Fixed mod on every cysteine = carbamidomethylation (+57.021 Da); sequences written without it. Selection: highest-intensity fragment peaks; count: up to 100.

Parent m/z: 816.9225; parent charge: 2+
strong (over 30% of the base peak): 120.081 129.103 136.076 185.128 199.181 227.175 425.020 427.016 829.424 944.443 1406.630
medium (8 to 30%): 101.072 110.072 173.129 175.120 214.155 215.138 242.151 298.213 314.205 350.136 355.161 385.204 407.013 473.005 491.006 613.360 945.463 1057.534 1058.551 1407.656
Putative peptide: LLSDFLDSEVSELR[Label:13C(6)15N(4)] (0.99)
Formula: C65[13C]6H115N13[15N]4O26
Precursor mass error: +1.4 ppm
Explained intensity: 43%
Observed mass: 1631.830 Da
Residues the ladder does not order: D4-F5, S8-E9, V10-E12
Peak identities: 185.128 (y1); 298.213 (y2); 613.360 (y5); 829.424 (y7); 944.443 (y8); 1057.534 (y9); 227.175 (b2); 314.205 (b3); 199.181 (a2); 350.136 (int SDF); 120.081 (imm F)

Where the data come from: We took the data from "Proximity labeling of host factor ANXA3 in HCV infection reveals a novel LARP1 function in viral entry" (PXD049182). The sample: organism: Homo sapiens; hepatitis C virus; strain: Huh7.5; material: cell lysate streptavidin pull-down; extract: biotinylated proteins, streptavidin enrichment, in-gel trypsin digest. The protein sample was treated with trypsin for digestion. Acquisition: HCD on Q Exactive.